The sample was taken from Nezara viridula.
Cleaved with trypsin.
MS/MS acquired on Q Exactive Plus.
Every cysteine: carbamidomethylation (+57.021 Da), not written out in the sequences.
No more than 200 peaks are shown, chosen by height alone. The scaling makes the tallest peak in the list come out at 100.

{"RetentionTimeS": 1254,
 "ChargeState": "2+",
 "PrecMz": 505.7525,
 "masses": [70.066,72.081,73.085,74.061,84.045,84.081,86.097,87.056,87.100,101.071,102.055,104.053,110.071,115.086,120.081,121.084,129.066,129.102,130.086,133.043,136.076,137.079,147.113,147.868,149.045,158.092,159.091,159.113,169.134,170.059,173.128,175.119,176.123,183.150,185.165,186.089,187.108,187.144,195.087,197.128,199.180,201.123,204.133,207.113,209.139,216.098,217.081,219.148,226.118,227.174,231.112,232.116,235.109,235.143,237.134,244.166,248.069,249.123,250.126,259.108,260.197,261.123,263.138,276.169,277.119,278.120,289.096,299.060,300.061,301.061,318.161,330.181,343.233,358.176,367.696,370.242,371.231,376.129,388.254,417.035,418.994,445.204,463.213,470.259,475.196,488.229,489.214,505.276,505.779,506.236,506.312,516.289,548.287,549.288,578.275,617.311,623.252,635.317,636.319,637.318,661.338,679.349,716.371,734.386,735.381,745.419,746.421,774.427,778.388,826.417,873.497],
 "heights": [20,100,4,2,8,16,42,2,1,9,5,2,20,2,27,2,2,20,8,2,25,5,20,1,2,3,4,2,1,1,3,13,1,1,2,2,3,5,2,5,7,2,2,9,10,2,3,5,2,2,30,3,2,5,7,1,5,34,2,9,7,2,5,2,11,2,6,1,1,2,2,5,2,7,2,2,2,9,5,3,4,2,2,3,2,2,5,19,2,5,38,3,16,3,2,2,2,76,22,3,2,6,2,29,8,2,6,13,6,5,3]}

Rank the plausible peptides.
EFVSCQIK (99%)

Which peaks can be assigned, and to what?
72.081 immonium V; 73.085 immonium V 13C; 84.045 immonium E-H2O; 84.081 immonium K-NH3; 86.097 immonium L/I; 87.100 immonium L/I 13C; 101.071 immonium Q; 102.055 a1; 120.081 immonium F; 121.084 immonium F 13C; 129.102 y1-H2O; 130.086 y1-NH3; 133.043 immonium C(cam); 147.113 y1; 159.113 int VS-CO; 187.108 int VS; 248.069 int SC; 249.123 a2; 250.126 a2 13C; 259.108 b2-H2O; 260.197 y2; 277.119 b2; 278.120 b2 13C; 289.096 int CQ; 318.161 y5^2+; 358.176 b3-H2O; 367.696 y6^2+; 370.242 y3-H2O; 371.231 y3-NH3; 376.129 int SCQ; 388.254 y3; 445.204 b4-H2O; 463.213 b4; 475.196 int VSCQ; 489.214 int SCQI; 548.287 y4; 549.288 y4 13C; 617.311 y5-H2O; 623.252 b5; 635.317 y5; 636.319 y5 13C; 637.318 y5 13C2; 716.371 y6-H2O; 734.386 y6

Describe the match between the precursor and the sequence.
Computed m/z 505.7524, giving +0.2 ppm error.